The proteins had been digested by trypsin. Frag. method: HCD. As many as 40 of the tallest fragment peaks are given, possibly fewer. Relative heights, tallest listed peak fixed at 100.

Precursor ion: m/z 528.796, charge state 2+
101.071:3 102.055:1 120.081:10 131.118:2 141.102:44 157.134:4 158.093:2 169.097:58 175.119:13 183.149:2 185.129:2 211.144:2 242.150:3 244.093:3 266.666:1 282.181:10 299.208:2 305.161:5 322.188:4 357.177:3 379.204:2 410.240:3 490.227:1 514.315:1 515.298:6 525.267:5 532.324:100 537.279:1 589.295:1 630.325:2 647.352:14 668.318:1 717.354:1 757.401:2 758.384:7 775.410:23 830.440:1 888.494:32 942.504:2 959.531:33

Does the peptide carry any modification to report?
Nope.

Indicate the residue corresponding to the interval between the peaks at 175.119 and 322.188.
Difference 147.069, in line with phenylalanine (F) (residue mass 147.068).

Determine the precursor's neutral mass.
1055.577 Da, found by subtracting 1.00728 from the m/z and multiplying the difference by 2.

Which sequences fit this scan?
#1 PALQDPIFR - 0.99

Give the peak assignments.
175.119 -> y1 | 322.188 -> y2 | 532.324 -> y4 | 266.666 -> y4^2 | 647.352 -> y5 | 775.410 -> y6 | 888.494 -> y7 | 959.531 -> y8 | 169.097 -> b2 | 282.181 -> b3 | 410.240 -> b4 | 525.267 -> b5 | 158.093 -> y1-NH3 | 305.161 -> y2-NH3 | 514.315 -> y4-H2O | 515.298 -> y4-NH3 | 630.325 -> y5-NH3 | 757.401 -> y6-H2O | 758.384 -> y6-NH3 | 379.204 -> y6-H2O^2 | 942.504 -> y8-NH3 | 141.102 -> a2 | 157.134 -> AL-CO internal | 183.149 -> PI-CO internal | 185.129 -> AL internal | 211.144 -> PI internal | 242.150 -> LQ internal | 244.093 -> QD internal | 357.177 -> LQD internal | 101.071 -> Imm-Q | 120.081 -> Imm-F